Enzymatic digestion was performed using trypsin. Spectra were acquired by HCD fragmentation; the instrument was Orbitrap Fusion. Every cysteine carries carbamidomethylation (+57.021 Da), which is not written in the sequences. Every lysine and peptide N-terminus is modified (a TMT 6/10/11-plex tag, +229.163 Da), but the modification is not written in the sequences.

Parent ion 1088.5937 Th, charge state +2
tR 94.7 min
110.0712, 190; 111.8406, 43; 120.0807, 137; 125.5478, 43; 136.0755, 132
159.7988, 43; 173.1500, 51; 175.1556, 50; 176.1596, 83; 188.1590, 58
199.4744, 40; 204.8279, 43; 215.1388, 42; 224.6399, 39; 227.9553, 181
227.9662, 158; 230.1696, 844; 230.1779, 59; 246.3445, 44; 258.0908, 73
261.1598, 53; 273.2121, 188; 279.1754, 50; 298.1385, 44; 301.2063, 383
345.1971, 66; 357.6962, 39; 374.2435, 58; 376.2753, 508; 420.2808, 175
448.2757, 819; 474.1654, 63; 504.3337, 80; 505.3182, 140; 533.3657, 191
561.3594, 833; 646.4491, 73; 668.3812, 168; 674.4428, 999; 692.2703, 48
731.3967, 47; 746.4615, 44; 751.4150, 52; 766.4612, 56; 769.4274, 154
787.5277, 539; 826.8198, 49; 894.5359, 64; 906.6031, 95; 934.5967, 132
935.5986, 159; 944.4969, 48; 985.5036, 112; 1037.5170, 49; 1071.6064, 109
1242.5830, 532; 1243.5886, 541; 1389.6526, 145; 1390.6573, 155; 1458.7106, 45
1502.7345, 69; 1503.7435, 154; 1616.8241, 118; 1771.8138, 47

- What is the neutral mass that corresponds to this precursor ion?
  Neutral mass: 2175.173 Da; formula: (m/z − 1.00728) × 2.

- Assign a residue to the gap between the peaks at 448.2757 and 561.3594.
  The two peaks differ by 113.0837; this matches leucine or isoleucine (L/I), residue mass 113.0841.

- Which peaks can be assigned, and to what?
  376.2753  y1
505.3182  y2
668.3812  y3
769.4274  y4
985.5036  y6
1242.5830  y8
1389.6526  y9
1502.7345  y10
301.2063  b1
448.2757  b2
561.3594  b3
674.4428  b4
787.5277  b5
934.5967  b6
751.4150  y4-18
273.2121  a1
420.2808  a2
533.3657  a3
646.4491  a4
906.6031  a6
258.0908  int(PC)
261.1598  int(FI)
374.2435  int(FIL)
474.1654  int(PCSE)
120.0807  imm F
136.0755  imm Y
230.1696  whole tag
1243.5886  y8 M+1
1390.6573  y9 M+1

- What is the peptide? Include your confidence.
  AFILLFPCSETYEK
Match confidence: 0.99